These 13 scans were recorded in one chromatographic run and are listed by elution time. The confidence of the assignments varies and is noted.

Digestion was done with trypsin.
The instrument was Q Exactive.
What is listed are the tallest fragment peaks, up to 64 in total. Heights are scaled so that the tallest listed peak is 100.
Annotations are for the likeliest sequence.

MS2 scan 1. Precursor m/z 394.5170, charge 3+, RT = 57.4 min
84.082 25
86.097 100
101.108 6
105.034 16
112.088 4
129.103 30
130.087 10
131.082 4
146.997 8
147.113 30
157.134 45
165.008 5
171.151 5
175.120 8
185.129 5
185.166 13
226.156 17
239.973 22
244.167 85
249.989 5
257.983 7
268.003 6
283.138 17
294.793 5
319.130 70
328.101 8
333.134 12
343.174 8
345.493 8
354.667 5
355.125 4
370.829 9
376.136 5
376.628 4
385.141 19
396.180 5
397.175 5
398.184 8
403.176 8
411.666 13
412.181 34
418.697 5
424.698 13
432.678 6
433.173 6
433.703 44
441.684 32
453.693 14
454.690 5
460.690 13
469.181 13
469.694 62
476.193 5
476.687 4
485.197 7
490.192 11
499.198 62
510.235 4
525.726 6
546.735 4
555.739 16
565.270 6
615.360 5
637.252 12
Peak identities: 84.082 imm(K-NH3) | 86.097 imm(L/I) | 101.108 imm(K) | 129.103 y1-H2O | 130.087 y1-NH3 | 147.113 y1 | 185.166 a2 | 226.156 y2-H2O | 244.167 y2 | 476.193 y9-H2O(2+) | 476.687 y9-NH3(2+) | 485.197 y9(2+) | 525.726 y10-H2O(2+) | 637.252 b6
What it could be:
- LVVGDDVSDPK with a calcium ion in place of two protons (+37.947 Da); the site is not settled (40%)
- none of these (60%)

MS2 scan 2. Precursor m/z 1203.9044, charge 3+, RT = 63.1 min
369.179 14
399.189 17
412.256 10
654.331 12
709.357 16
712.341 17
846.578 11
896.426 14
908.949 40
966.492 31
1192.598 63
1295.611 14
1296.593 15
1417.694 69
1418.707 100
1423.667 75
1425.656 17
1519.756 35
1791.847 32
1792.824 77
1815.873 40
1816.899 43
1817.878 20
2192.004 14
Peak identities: 369.179 EPAA internal | 399.189 PEAT internal | 412.256 y4 | 654.331 b6 | 709.357 y13(2+) | 712.341 b12(2+) | 896.426 b16(2+) | 966.492 y9 | 1192.598 y11 | 1295.611 b11 | 1417.694 y13 | 1418.707 y13 iso1 | 1423.667 b12 | 1791.847 b16 | 1815.873 y17
What it could be:
- REPAAEQQQQEQPAAEPEATPQPEPQAEEPAPK with an M+3 precursor (80%)
- REPAAEQQQQEQPAAEPEATPQ(+0.98)PEPQAEEPAPK with an M+2 precursor (5%)
Either deamidation, or the instrument picked a heavier isotope.

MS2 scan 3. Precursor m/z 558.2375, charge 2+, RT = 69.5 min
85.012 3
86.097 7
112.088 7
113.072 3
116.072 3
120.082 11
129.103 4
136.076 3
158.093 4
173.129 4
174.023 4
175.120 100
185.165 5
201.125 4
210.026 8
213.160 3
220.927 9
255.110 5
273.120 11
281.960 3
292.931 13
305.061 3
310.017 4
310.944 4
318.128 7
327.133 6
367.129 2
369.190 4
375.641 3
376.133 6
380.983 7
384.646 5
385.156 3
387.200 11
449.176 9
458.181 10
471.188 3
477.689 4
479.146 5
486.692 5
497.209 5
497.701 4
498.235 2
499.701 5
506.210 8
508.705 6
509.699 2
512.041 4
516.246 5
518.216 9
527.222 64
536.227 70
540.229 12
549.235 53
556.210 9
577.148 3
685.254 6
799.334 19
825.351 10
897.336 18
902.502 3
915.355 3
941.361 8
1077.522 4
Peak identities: 112.088 imm(R-NH3) | 120.082 imm(F) | 158.093 y1-NH3 | 173.129 a2 | 175.120 y1 | 201.125 b2 | 273.120 y2-NH3 | 369.190 y3-H2O | 375.641 y6-H2O(2+) | 376.133 y6-NH3(2+) | 384.646 y6(2+) | 387.200 y3 | 449.176 y7-H2O(2+) | 458.181 y7(2+) | 479.146 D(+37.95)VEP internal | 498.235 y4-H2O | 499.701 y8-H2O(2+) | 508.705 y8(2+) | 516.246 y4 | 549.235 prec-H2O(2+) | 915.355 y7 | 941.361 b8
What it could be:
- VTFDVEPDR + a calcium ion in place of two protons (+37.947 Da) (site open) (90%)

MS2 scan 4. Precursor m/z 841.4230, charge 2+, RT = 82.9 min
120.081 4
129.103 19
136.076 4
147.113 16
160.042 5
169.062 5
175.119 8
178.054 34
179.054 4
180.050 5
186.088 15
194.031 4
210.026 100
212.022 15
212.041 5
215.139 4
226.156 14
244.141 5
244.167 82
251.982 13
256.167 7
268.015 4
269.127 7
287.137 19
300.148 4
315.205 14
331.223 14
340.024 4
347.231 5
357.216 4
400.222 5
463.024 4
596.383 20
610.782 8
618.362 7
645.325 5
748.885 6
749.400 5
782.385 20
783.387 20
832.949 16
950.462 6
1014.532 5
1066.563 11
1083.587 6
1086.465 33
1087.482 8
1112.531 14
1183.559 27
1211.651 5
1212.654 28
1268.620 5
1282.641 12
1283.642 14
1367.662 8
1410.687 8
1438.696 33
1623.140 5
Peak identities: 129.103 y1-H2O | 136.076 imm(Y) | 147.113 y1 | 169.062 b2-NH3 | 186.088 b2 | 215.139 TL internal | 226.156 y2-H2O | 244.167 y2 | 256.167 IAA internal | 269.127 b3-H2O | 287.137 b3 | 315.205 y3 | 400.222 b4 | 596.383 y6 | 748.885 y14(2+) | 1086.465 b10 | 1112.531 y10 | 1183.559 y11 | 1282.641 y12 | 1283.642 y12 iso1 | 1367.662 b13 | 1410.687 a14 | 1438.696 b14
What it could be:
- GQTLVAYSEDPIAAPK with a sodium ion in place of a proton (+21.982 Da) (unlocalised) (90%)

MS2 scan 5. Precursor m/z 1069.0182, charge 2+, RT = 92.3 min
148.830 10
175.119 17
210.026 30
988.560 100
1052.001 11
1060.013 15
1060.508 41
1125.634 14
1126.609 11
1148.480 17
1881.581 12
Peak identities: 175.119 y1 | 988.560 y8 | 1060.013 prec-NH3(2+) | 1060.508 prec-NH3(2+) iso1 | 1125.634 y9 | 1148.480 b10
What it could be:
- GDFTFNTNNHPVQNIYVR with an M+1 precursor (60%)
- none of these (40%)

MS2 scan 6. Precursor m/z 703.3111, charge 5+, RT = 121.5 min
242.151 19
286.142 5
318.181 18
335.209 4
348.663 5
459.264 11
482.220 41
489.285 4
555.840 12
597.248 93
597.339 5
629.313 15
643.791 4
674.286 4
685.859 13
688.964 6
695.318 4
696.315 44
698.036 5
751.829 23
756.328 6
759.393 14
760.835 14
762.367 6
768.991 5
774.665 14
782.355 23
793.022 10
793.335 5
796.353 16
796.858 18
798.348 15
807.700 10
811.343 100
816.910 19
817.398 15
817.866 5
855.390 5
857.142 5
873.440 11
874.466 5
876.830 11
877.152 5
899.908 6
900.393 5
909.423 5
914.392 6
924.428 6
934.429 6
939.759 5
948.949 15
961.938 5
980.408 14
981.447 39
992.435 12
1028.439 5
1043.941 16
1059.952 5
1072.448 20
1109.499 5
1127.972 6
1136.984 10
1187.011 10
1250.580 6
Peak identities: 242.151 LQ internal | 286.142 GLD internal | 318.181 b3 | 348.663 y5(2+) | 482.220 y3 | 597.248 y4 | 696.315 y5 | 762.367 b7 | 774.665 y20(3+) | 793.335 y6-H2O | 798.348 y21(3+) | 811.343 y6 | 924.428 y7 | 980.408 y16(2+) | 981.447 y8 | 1109.499 y9
What it could be:
- GFLQC(+57.02)GVSTGLAGFSAPNDKGDWQGLDVDFC(+57.02)R and a calcium ion in place of two protons (+37.947 Da), position not fixed by the fragments (40%)
- none of these (60%)

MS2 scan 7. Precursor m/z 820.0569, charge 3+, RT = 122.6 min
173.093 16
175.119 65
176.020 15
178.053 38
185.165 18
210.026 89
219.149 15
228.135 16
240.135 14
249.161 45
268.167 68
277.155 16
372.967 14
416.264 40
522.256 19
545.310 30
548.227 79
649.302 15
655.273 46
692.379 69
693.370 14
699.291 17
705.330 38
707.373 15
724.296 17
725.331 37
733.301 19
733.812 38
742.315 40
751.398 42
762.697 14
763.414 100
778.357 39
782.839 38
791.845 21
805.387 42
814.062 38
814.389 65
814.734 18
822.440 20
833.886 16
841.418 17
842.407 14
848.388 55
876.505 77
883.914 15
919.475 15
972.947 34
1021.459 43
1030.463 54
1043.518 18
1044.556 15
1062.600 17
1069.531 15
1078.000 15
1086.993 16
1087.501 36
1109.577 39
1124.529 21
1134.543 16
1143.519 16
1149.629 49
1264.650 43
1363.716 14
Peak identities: 173.093 b2 | 175.119 y1 | 268.167 b3-H2O | 416.264 y4 | 545.310 y5 | 548.227 b10(2+) | 655.273 b12(2+) | 692.379 y6 | 733.301 b14-H2O(2+) | 742.315 b14(2+) | 762.697 y21(3+) | 763.414 y7 | 782.839 b15-H2O(2+) | 791.845 b15(2+) | 814.062 prec-H2O(3+) | 814.389 prec-NH3(3+) | 848.388 b16(2+) | 876.505 y8 | 883.914 b17(2+) | 972.947 y18(2+) | 1021.459 y19-H2O(2+) | 1030.463 y19(2+) | 1062.600 y10 | 1078.000 y20-H2O(2+) | 1086.993 y20(2+) | 1087.501 y20(2+) iso1 | 1134.543 y21-H2O(2+) | 1149.629 y11 | 1264.650 y12 | 1363.716 y13
What it could be:
- ATLIDGAYHDVDSSVLAFEIAGR plus a calcium ion in place of two protons (+37.947 Da), site not determined (90%)

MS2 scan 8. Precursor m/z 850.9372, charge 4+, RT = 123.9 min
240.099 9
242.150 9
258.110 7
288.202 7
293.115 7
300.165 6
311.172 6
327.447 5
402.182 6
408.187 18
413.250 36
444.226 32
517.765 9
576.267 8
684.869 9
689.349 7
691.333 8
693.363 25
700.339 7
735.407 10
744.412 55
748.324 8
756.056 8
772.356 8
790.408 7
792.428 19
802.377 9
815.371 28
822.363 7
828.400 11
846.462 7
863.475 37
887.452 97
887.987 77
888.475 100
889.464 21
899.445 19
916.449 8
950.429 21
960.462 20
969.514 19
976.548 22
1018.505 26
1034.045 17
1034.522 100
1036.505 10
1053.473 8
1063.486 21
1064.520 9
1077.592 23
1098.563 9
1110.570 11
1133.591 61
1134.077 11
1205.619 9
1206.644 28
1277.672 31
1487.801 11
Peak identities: 240.099 EQ-H2O internal | 258.110 EQ internal | 293.115 YE internal | 300.165 b3 | 311.172 b6-H2O(2+) | 413.250 b4 | 444.226 y8(2+) | 517.765 y9(2+) | 576.267 y5 | 684.869 b12(2+) | 689.349 y6 | 790.408 y7 | 887.452 y8 | 888.475 b17(2+) | 899.445 b8 | 1034.522 y9 | 1098.563 b20(2+) | 1133.591 y10 | 1134.077 b21(2+)
What it could be:
- NGKIPQ(+0.98)EMLDKLPPAAAYEQAVFPTLDDQAK with an M+1 precursor (35%)
- NGKIPQEMLDKLPPAAAYEQ(+0.98)AVFPTLDDQAK with an M+1 precursor (30%)
- NGKIPQEMLDKLPPAAAYEQAVFPTLDDQAK with an M+2 precursor (15%)
- N(+0.98)GKIPQEMLDKLPPAAAYEQAVFPTLDDQAK with an M+1 precursor (10%)
Either deamidation, or the instrument picked a heavier isotope.

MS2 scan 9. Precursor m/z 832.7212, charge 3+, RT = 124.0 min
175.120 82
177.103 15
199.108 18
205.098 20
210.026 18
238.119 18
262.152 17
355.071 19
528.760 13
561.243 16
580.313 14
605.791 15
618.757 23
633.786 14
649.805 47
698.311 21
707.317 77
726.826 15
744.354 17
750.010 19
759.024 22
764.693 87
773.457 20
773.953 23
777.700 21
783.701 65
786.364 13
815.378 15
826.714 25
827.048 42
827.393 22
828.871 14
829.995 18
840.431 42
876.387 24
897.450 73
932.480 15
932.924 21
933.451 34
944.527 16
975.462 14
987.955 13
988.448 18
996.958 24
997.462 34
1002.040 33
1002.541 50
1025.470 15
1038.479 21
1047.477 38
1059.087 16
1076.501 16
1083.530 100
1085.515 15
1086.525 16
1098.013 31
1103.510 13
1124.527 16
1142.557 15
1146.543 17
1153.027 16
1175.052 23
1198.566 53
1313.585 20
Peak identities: 175.120 y1 | 177.103 a2 | 199.108 PT internal | 205.098 b2 | 580.313 y4 | 618.757 y9(2+) | 764.693 y19(3+) | 783.701 y20(3+) | 826.714 prec-H2O(3+) | 827.048 prec-NH3(3+) | 840.431 y6 | 876.387 y14(2+) | 897.450 y7 | 932.924 y15(2+) | 933.451 b9 | 987.955 y16-H2O(2+) | 988.448 y16-NH3(2+) | 996.958 y16(2+) | 997.462 y16(2+) iso1 | 1038.479 y17-H2O(2+) | 1047.477 y17(2+) | 1083.530 y8 | 1098.013 y18(2+) | 1146.543 y19(2+) | 1175.052 y20(2+)
What it could be:
- FGPTTQLTSIVDDWGPYYIER with a potassium ion in place of a proton (+37.956 Da) (unlocalised) (90%)

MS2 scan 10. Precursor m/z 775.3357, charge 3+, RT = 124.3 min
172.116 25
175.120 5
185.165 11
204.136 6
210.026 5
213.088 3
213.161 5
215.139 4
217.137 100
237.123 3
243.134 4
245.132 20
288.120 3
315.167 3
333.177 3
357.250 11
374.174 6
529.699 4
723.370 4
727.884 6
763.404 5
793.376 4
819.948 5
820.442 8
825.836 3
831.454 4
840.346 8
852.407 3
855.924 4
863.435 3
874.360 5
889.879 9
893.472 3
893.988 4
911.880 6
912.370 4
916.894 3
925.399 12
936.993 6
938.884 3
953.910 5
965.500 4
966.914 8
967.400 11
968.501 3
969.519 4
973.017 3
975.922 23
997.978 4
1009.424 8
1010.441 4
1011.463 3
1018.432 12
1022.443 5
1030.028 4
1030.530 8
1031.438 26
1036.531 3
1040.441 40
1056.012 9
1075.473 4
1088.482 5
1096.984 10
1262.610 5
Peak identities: 204.136 y2 | 215.139 IE-CO internal | 217.137 a2 | 243.134 IE internal | 245.132 b2 | 315.167 y3-H2O | 333.177 y3 | 374.174 b3 | 723.370 y6 | 840.346 y14(2+) | 852.407 y7 | 889.879 y15(2+) | 925.399 y16(2+) | 965.500 y8 | 966.914 y17-H2O(2+) | 967.400 y17-NH3(2+) | 975.922 y17(2+) | 1031.438 y18-H2O(2+) | 1036.531 y9 | 1040.441 y18(2+) | 1088.482 y19-NH3(2+) | 1096.984 y19(2+)
What it could be:
- MIETAVEMDETALENYLEGK + a calcium ion in place of two protons (+37.947 Da) (site open) (90%)

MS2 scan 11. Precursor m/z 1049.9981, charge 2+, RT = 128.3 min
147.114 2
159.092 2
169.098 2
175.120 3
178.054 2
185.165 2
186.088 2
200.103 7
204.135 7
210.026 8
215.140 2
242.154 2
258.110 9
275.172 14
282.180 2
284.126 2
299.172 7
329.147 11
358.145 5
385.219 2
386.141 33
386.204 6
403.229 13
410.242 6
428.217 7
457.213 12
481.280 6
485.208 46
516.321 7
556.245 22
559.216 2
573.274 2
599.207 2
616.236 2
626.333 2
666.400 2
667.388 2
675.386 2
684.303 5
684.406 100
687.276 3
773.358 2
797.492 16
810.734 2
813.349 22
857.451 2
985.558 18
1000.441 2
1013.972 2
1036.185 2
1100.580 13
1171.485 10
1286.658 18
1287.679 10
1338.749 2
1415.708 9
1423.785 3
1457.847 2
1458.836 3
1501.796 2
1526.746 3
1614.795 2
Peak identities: 147.114 y1 | 159.092 imm(W) | 169.098 PA internal | 200.103 AQ internal | 204.135 y2 | 258.110 QE internal | 275.172 y3 | 299.172 VAQ internal | 329.147 AQE internal | 358.145 a3 | 385.219 y4-H2O | 386.141 b3 | 386.204 y4-NH3 | 403.229 y4 | 410.242 PALQ internal | 428.217 VAQE internal | 457.213 a4 | 481.280 PALQA internal | 485.208 b4 | 516.321 y5 | 556.245 b5 | 559.216 QEWD internal | 667.388 y7-NH3 | 684.303 b6 | 684.406 y7 | 797.492 y8 | 813.349 b7 | 857.451 y16(2+) | 985.558 y10 | 1100.580 y11 | 1171.485 b10 | 1286.658 y12 | 1415.708 y13 | 1526.746 y14-NH3 | 1614.795 y15
What it could be:
- C(+39.99)EIVAQEWDGMIPALQAGK (70%)
- none of these (30%)

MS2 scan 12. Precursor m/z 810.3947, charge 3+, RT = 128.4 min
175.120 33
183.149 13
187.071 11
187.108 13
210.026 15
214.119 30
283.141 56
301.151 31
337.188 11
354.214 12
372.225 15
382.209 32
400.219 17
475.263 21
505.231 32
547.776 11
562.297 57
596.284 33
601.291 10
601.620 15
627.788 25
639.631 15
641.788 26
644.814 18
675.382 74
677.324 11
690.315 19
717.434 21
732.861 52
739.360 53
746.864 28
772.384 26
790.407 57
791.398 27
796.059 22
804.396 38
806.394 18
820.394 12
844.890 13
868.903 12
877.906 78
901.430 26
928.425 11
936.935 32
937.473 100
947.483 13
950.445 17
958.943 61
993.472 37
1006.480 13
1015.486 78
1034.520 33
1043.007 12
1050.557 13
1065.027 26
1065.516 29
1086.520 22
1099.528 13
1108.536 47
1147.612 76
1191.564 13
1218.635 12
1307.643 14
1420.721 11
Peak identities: 175.120 y1 | 187.108 VS internal | 214.119 b3 | 283.141 b4-H2O | 301.151 b4 | 372.225 a5 | 382.209 b5-H2O | 400.219 b5 | 475.263 y5 | 562.297 y6 | 675.382 y7 | 739.360 y20(3+) | 772.384 y21(3+) | 790.407 y8 | 804.396 prec-H2O(3+) | 844.890 y15(2+) | 901.430 y16(2+) | 937.473 y9 | 958.943 y17(2+) | 1006.480 y18-H2O(2+) | 1015.486 y18(2+) | 1050.557 y10 | 1065.027 y19(2+) | 1099.528 y20-H2O(2+) | 1108.536 y20(2+) | 1147.612 y11 | 1307.643 y12 | 1420.721 y13
What it could be:
- GGVSVIDLTELC(+57.02)PIFDISGTAAR with a calcium ion in place of two protons (+37.947 Da); the site is not settled (90%)

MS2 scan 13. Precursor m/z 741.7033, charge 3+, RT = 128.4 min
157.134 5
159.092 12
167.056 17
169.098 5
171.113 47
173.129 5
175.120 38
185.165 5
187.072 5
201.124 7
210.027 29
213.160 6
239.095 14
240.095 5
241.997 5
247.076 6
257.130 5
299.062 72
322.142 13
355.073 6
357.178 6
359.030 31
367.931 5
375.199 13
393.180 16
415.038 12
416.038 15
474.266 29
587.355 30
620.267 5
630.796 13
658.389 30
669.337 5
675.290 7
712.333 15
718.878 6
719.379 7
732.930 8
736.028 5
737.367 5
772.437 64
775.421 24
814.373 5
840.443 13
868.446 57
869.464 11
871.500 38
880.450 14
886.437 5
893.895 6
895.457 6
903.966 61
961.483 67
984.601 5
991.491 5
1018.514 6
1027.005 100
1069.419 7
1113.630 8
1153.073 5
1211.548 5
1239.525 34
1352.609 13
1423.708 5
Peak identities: 171.113 b2 | 175.120 y1 | 185.165 LV-CO internal | 187.072 DA internal | 213.160 LV internal | 247.076 MD internal | 375.199 y3 | 474.266 y4 | 587.355 y5 | 658.389 y6 | 669.337 y12(2+) | 718.878 y13(2+) | 719.379 y13(2+) iso1 | 736.028 prec-NH3(3+) | 772.437 y7 | 775.421 y14(2+) | 868.446 y16(2+) | 871.500 y8 | 886.437 b9 | 895.457 y17-NH3(2+) | 903.966 y17(2+) | 961.483 y18(2+) | 984.601 y9 | 1027.005 y19(2+) | 1113.630 y10 | 1239.525 b12 | 1352.609 b13
What it could be:
- AVMDAGELVSDEIVNAIVAER with a sodium ion in place of a proton (+21.982 Da) (unlocalised) (90%)